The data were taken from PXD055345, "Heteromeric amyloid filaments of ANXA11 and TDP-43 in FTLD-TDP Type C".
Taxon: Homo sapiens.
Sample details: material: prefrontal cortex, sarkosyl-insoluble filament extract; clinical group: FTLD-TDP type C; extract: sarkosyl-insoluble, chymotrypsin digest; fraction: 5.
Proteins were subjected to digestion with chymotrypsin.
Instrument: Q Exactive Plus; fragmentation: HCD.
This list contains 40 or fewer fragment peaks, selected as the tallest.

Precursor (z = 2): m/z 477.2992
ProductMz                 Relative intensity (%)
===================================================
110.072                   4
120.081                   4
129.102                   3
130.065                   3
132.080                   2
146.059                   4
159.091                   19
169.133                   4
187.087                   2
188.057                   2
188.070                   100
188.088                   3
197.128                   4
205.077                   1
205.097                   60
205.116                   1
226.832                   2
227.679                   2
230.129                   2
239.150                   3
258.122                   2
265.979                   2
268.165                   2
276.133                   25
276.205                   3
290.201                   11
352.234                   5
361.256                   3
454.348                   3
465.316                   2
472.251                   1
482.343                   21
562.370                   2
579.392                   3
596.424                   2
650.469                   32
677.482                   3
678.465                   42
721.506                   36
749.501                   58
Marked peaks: {"205.097": "y(1)", "276.133": "y(2)", "472.251": "y(4)", "482.343": "b(4)", "579.392": "b(5)", "290.201": "b(5)(2+)", "678.465": "b(6)", "749.501": "b(7)", "187.087": "y(1)-18", "258.122": "y(2)-18", "239.150": "b(2)-17", "352.234": "b(3)-17", "465.316": "b(4)-17", "562.370": "b(5)-17", "454.348": "a(4)", "650.469": "a(6)", "721.506": "a(7)", "169.133": "int(PV-28)", "197.128": "int(PV)", "268.165": "int(PVA)", "159.091": "imm W"}
Call: VRILPVAW, 98%
Error: -2.1 ppm | Intensity explained: 70% | Backbone bonds with an ion: 4 of 7 | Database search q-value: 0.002 | Protein: Lactadherin (MFGE8, Q08431) | Position in protein: 367-374 | Measured neutral mass: 952.584 Da